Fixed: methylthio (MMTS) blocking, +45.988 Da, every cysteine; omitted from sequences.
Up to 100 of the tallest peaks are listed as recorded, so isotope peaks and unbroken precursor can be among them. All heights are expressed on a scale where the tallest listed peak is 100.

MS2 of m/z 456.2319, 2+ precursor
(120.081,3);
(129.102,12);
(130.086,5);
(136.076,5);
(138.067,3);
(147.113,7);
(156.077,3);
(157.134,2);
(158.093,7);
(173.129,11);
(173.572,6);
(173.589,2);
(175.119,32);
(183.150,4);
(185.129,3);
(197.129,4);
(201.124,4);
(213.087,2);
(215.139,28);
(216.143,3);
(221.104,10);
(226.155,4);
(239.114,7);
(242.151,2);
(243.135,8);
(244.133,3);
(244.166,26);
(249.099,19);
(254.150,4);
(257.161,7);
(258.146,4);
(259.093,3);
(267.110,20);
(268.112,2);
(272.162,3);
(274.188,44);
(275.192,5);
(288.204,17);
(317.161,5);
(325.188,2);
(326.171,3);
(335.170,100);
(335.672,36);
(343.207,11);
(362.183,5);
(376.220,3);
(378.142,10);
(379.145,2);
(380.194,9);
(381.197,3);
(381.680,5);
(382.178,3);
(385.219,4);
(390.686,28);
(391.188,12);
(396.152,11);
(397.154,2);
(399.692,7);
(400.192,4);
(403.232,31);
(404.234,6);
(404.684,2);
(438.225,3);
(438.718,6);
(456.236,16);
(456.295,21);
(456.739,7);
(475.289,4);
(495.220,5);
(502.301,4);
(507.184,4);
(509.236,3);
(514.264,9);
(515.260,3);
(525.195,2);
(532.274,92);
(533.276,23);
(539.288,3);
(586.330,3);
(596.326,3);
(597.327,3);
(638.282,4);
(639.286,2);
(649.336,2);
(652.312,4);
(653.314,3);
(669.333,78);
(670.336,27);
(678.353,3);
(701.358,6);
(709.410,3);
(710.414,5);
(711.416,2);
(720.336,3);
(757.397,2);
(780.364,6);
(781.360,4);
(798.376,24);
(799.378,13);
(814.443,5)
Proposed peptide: LEHEEVR - 99%
Elemental formula: C38H62N12O14
Monoisotopic mass: 910.4508 Da
Mass error: -1.8 ppm
Intensity explained: 74%
Protein: Coatomer subunit gamma-1 (Copg1, Q9QZE5)
Protein's organism: Mus musculus
Measured neutral mass: 910.449 Da
Termini: one end was not made by the enzyme
Fragment ions:
158.093: y_1-NH3+
175.119: y_1+
215.139: a_2+
216.143: a_2+ 13C
239.114: int(EH-CO)
243.135: b_2+
249.099: int(EH-H2O)
257.161: y_2-NH3+
259.093: int(EE)
267.110: int(EH)
268.112: int(EH) 13C
274.188: y_2+
275.192: y_2+ 13C
335.170: y_5++
335.672: y_5++ 13C
362.183: b_3-H2O+
378.142: int(EHE-H2O)
379.145: int(EHE-H2O) 13C
380.194: b_3+
381.197: b_3+ 13C
385.219: y_3-H2O+
390.686: y_6-H2O++
391.188: y_6-H2O++ 13C
396.152: int(EHE)
397.154: int(EHE) 13C
399.692: y_6++
400.192: y_6++ 13C
403.232: y_3+
404.234: y_3+ 13C
456.236: prec++
456.739: prec++ 13C
495.220: int(HEEV)
509.236: b_4+
514.264: y_4-H2O+
525.195: int(EHEE)
532.274: y_4+
533.276: y_4+ 13C
638.282: b_5+
639.286: b_5+ 13C
652.312: y_5-NH3+
653.314: y_5-NH3+ 13C
669.333: y_5+
670.336: y_5+ 13C
780.364: y_6-H2O+
798.376: y_6+
799.378: y_6+ 13C

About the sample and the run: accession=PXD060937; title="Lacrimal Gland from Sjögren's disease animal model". The sample derives from Mus musculus. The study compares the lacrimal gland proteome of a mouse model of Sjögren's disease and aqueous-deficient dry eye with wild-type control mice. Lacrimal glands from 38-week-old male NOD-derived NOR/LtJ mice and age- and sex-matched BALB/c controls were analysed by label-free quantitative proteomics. Conditions of this sample: material: lacrimal gland; strain: BALB/c; health: healthy control; time: 38 weeks of age; extract: urea lysate, S-Trap tryptic digest. The proteins underwent trypsin digestion. Spectra were recorded on Orbitrap Fusion ETD using HCD fragmentation.